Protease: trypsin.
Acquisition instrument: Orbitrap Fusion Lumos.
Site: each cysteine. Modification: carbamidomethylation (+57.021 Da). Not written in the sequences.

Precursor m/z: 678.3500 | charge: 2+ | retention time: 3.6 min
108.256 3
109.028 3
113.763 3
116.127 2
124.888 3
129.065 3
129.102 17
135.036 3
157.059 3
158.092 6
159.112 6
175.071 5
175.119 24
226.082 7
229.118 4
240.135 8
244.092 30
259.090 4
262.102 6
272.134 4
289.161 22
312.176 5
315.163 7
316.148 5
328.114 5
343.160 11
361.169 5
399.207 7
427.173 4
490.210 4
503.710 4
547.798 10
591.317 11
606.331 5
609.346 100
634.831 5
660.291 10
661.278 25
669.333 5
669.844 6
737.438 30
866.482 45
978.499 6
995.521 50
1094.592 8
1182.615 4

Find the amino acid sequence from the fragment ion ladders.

The precursor at m/z 678.3500, charge 2+, has a neutral mass of 1354.685 Da.

y series | from C-terminus | start H2O + H+ (19.018):
y1 175.119: +156.101 = R
y2 312.176: +137.057 = H
y3 399.207: +87.031 = S
y5 609.346: +210.139 = a mass that would fit L/I + P
y6 737.438: +128.092 = K
y7 866.482: +129.044 = E
y8 995.521: +129.039 = E
y9 1094.592: +99.071 = V
Gap between the last y ion and the whole peptide (MH+): 261.10 = a mass that would fit F + N

The b ions, taken from the N-terminus, build up from a proton (1.007):
b2 175.071: +174.064 = tentatively S + S
b3 262.102: +87.031 = S
b4 361.169: +99.067 = V
b5 490.210: +129.041 = E

Combined: <174.064>SVEEK<210.139>SHR. These steps give only the mass of each gap.

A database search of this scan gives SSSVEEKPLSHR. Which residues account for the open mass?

SS accounts for the 174.064 gap (calc. 174.064).
PL accounts for the 210.139 gap (calc. 210.137).
The whole peptide comes to 1354.684 Da, against 1354.685 measured.

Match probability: 99%
Marked peaks:
m/z 609.346: y5
m/z 995.521: y8
m/z 866.482: y7
m/z 244.092: b3-H2O
m/z 737.438: y6
m/z 175.119: y1
m/z 343.160: b4-H2O
m/z 591.317: y10++
m/z 547.798: y9++
m/z 1094.592: y9
m/z 399.207: y3
m/z 262.102: b3
m/z 158.092: y1-NH3
m/z 978.499: y8-NH3
m/z 361.169: b4
m/z 175.071: b2
m/z 316.148: internal SVE
m/z 634.831: y11++
m/z 312.176: y2
m/z 259.090: internal EE
m/z 490.210: b5
m/z 229.118: internal VE
m/z 157.059: b2-H2O